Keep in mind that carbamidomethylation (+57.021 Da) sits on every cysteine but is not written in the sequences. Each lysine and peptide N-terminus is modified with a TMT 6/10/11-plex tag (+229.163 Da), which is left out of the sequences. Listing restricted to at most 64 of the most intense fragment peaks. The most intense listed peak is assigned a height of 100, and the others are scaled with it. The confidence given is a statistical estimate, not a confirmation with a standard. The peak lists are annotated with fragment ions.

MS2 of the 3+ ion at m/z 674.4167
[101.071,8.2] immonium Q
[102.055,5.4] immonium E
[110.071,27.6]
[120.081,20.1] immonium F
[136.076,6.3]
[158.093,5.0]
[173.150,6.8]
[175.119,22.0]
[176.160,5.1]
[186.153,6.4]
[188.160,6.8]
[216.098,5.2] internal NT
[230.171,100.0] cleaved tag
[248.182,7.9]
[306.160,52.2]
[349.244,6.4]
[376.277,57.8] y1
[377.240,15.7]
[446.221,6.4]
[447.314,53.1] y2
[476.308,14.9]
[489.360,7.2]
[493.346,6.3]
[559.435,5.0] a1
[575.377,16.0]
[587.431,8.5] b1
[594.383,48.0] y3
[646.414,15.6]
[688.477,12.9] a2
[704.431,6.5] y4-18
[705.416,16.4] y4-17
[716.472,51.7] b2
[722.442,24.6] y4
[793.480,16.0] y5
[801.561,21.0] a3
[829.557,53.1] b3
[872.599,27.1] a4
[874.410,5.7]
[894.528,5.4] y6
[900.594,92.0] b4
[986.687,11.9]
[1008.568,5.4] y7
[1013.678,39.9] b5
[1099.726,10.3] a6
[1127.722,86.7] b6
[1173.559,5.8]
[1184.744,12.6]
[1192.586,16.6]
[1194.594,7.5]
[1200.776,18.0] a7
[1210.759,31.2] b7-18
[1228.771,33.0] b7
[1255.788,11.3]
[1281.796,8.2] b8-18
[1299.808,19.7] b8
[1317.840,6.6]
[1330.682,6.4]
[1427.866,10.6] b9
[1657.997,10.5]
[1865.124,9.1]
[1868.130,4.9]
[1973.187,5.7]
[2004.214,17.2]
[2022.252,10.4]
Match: KELALNTAQFAK
P(correct): 0.99
Calculated mass: 2020.2289 Da
Mass error: -0.3 ppm
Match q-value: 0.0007
Residues the ladder does not order: none

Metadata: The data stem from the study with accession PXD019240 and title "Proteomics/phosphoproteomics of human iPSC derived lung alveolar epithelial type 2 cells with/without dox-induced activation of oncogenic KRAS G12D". The analysed material came from Homo sapiens. The sample: strain: iPSC line with NKX2-1 GFP and SFTPC tdTomato reporters; material: iPSC-derived alveolar epithelial type 2 cells; genotype: doxycycline-inducible KRAS G12D in AAVS1; extract: whole proteome; tmt mix: doxycycline vs vehicle. Digestion was done with trypsin. Measurements were performed with Q Exactive HF-X as the instrument. Charge deconvolution was applied to those fragments whose charge was readable.